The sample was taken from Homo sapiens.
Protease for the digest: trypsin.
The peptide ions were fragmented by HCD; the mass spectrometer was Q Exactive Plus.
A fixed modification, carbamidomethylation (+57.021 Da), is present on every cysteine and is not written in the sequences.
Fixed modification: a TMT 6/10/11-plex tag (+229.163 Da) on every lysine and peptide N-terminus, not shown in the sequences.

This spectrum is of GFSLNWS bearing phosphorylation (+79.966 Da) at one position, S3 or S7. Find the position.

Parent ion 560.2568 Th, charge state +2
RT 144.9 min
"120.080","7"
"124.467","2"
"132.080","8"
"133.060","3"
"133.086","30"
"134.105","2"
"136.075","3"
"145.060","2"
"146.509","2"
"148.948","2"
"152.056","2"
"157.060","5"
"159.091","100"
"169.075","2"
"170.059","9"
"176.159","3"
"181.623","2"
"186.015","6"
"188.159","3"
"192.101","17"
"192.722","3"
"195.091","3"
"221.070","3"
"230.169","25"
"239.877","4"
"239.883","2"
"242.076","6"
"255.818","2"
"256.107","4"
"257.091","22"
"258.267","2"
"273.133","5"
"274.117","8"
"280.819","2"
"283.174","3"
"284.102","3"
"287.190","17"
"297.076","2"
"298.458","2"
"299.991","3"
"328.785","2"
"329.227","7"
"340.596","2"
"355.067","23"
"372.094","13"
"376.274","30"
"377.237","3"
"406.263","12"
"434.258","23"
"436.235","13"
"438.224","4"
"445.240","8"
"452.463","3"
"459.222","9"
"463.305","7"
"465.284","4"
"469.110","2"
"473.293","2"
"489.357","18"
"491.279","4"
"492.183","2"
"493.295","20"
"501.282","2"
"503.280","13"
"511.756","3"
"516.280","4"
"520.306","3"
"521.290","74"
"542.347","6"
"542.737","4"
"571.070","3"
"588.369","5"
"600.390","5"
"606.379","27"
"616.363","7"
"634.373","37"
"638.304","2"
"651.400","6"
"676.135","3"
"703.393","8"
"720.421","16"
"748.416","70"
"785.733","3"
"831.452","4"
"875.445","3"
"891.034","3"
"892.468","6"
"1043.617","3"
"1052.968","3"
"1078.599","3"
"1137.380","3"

The fragment evidence, b3 at 521.290, b4 at 634.373 and b5 at 748.416, agrees with S7 but not with S3. The site is S7: GFSLNWS[+79.9663].

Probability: 99%
Fragment assignments: 120.080 (F immonium) | 159.091 (W immonium) | 186.015 (y1) | 230.169 (whole tag) | 274.117 (y2-H3PO4) | 287.190 (b1) | 372.094 (y2) | 406.263 (a2) | 434.258 (b2) | 469.110 (y3-NH3) | 493.295 (a3) | 503.280 (b3-H2O) | 521.290 (b3) | 606.379 (a4) | 616.363 (b4-H2O) | 634.373 (b4) | 720.421 (a5) | 748.416 (b5)